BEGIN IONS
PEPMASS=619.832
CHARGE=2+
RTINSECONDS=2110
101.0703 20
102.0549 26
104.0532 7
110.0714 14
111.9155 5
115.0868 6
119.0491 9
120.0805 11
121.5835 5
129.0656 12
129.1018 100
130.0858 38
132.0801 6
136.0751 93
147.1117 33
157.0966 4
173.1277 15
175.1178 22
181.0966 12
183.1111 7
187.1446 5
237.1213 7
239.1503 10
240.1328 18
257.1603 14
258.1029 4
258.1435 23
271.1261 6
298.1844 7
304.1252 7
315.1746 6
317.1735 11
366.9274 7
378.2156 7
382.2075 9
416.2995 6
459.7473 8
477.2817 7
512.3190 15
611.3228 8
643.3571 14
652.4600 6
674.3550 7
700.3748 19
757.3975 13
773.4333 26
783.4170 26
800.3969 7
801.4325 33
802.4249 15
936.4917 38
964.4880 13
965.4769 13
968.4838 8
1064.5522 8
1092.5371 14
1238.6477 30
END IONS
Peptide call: [+27.9949]-LRTLMGTYQK
Certainty: 0.70
Not ruled out: LRT[+27.9949]LMGTYQK - 0.05
The doubt is over which residue is modified.
Ions assigned (top candidate): [(129.1018, "y1-H2O"), (136.0751, "imm Y"), (130.0858, "y1-NH3"), (936.4917, "a8"), (801.4325, "b7"), (147.1117, "y1"), (1238.6477, "parent"), (783.4170, "b7-H2O"), (773.4333, "a7"), (258.1435, "y2-NH3"), (101.0703, "imm Q"), (700.3748, "b6"), (512.3190, "b4"), (1092.5371, "b9"), (643.3571, "b5"), (257.1603, "y2-H2O"), (964.4880, "b8"), (382.2075, "b3-NH3"), (611.3228, "parent-NH3^2"), (1064.5522, "a9"), (298.1844, "b2"), (104.0532, "imm M")]

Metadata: Organism: Pseudomonas aeruginosa PAO1. Sample details: strain: MPAO1 mvaU-His; material: purified MvaU-His protein (gel band). The peptides come from proteins digested with trypsin. Data acquired on Q Exactive.